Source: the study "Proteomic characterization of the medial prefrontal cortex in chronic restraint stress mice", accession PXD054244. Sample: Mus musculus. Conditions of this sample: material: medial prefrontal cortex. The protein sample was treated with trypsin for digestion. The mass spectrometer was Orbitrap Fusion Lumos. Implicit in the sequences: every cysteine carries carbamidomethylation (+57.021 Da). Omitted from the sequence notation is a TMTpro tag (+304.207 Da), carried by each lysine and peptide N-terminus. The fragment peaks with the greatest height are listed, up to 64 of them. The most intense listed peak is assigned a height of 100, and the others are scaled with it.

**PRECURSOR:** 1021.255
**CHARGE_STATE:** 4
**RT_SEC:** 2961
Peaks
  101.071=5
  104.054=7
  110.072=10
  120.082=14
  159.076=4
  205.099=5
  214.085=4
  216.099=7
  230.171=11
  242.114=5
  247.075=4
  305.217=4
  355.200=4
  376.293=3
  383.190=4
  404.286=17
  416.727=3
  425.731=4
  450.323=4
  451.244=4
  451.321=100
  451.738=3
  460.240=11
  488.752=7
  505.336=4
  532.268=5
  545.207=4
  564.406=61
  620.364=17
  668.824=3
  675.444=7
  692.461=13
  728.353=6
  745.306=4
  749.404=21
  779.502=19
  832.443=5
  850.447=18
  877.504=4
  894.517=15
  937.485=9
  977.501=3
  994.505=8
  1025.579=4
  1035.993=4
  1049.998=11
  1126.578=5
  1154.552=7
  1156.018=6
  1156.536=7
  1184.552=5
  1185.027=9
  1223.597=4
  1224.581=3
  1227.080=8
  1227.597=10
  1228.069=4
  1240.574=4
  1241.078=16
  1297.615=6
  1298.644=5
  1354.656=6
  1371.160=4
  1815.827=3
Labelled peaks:
m/z 451.32: y1 +K
m/z 564.41: y2 +I
m/z 692.46: y3 +Q
m/z 779.50: y4 +S
m/z 894.52: y5 +D
m/z 1025.58: y6 +M
m/z 404.29: b1 +V
m/z 505.34: b2 +T
m/z 620.36: b3 +D
m/z 749.40: b4 +E
m/z 850.45: b5 +T
m/z 937.49: b6 +S
m/z 994.51: b7 +G
m/z 1154.55: b8 +C
m/z 1354.66: b10 +SL
m/z 1050.00: b16++
m/z 1156.02: b18++ +PD
m/z 1184.55: b19++ +G
m/z 1241.08: b20++ +L
m/z 1297.62: b21++ +I
m/z 1371.16: b22++ +F
m/z 675.44: y3-NH3
m/z 877.50: y5-NH3
m/z 832.44: b5-H2O
m/z 376.29: a1
m/z 159.08: internal-GT
m/z 205.10: internal-FG
m/z 216.10: internal-SQ
m/z 247.08: internal-MD
m/z 101.07: Q immonium
m/z 104.05: M immonium
m/z 110.07: H immonium
m/z 120.08: F immonium
m/z 305.22: cleaved tag
Best candidate: VTDETSGCSLTCAQFHPDGLIFGTGTMDSQIK
Posterior probability: 99%
Other possibilities: none
Molecular formula: C162[13C]14H279N41[15N]4O59S3
Backbone bonds with an ion: 21 of 31
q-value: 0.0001
Protein: Pre-mRNA-processing factor 19 (Prpf19, Q99KP6)
Location: 344-375
Species: Mus musculus
Precursor neutral mass: 4080.991 Da
Stretches of unproven order: S9-L10, T11-H16, P17-D18, G23-T26